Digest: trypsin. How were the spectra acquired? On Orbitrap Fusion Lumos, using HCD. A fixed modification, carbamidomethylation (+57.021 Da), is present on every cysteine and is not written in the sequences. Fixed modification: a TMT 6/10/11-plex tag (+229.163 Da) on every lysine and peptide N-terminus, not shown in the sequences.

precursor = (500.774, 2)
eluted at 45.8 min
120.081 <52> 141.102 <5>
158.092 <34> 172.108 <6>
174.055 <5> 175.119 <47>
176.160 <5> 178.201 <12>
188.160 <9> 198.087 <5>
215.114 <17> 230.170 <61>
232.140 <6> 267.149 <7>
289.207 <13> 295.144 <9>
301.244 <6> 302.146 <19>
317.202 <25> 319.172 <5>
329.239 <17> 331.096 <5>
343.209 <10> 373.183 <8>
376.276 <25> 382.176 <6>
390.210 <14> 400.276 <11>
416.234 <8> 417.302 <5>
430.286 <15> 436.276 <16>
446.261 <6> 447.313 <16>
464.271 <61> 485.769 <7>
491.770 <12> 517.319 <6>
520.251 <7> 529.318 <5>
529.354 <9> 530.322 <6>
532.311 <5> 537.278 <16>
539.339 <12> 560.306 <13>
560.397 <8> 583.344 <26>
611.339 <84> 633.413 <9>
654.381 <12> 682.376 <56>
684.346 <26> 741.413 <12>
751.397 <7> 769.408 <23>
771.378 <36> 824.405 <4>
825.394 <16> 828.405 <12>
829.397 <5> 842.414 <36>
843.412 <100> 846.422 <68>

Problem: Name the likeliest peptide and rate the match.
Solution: {"SFFASGR": 0.99}

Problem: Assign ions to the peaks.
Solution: 120.081: F immonium, 158.092: y1-NH3+, 175.119: y1+, 215.114: y2-NH3+, 230.170: cleaved tag, 232.140: y2+, 267.149: int FF-CO, 289.207: a1+, 295.144: int FF, 302.146: y3-NH3+, 317.202: b1+, 319.172: y3+, 373.183: y4-NH3+, 390.210: y4+, 436.276: a2+, 446.261: b2-H2O+, 464.271: b2+, 491.770: parent-H2O++, 520.251: y5-NH3+, 537.278: y5+, 583.344: a3+, 611.339: b3+, 654.381: a4+, 682.376: b4+, 684.346: y6+, 741.413: a5+, 751.397: b5-H2O+, 769.408: b5+

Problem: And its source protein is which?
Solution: Mitochondrial ornithine transporter 1 (Slc25a15, Q9WVD5), residues 196 to 202.

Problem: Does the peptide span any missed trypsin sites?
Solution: No missed sites.

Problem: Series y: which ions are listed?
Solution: y1, y2, y3, y4, y5 and y6.

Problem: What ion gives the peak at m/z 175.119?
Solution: m/z 175.119, ion y1+, the last residue (R), charge 1+.